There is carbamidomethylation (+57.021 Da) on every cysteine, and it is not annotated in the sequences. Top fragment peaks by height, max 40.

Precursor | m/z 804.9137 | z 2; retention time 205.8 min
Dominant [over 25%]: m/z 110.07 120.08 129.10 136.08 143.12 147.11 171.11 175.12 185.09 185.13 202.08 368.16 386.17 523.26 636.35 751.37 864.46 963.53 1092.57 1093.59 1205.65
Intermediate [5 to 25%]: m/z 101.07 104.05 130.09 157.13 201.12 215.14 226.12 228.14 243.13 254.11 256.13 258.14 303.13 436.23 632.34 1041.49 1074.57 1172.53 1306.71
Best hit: SNTTLEVIDLSFNR
How sure: secure, 99%
Other candidates: nothing close
Molecular formula: C69H113N19O25
Monoisotopic mass: 1607.8155 Da
Precursor error: -1.6 ppm
Share of listed intensity explained: 54%
Protein match: Leucine-rich repeat-containing protein 34 (LRRC34, Q8IZ02)
Protein positions: 320-333
Protein's organism: Homo sapiens
What each peak is: F immonium (120.08) | y1+ (175.12) | internal LS (201.12) | b2+ (202.08) | internal TL (215.14) | b3+ (303.13) | b4-H2O+ (386.17) | y3+ (436.23) | y4+ (523.26) | y5+ (636.35) | y6+ (751.37) | y7+ (864.46) | y8+ (963.53) | y9-H2O+ (1074.57) | y9+ (1092.57) | y10+ (1205.65) | y11+ (1306.71)

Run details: The biological material was derived from Homo sapiens. Sample details: material: ejaculated spermatozoa. Proteolysis: trypsin. MS/MS fragmentation: HCD.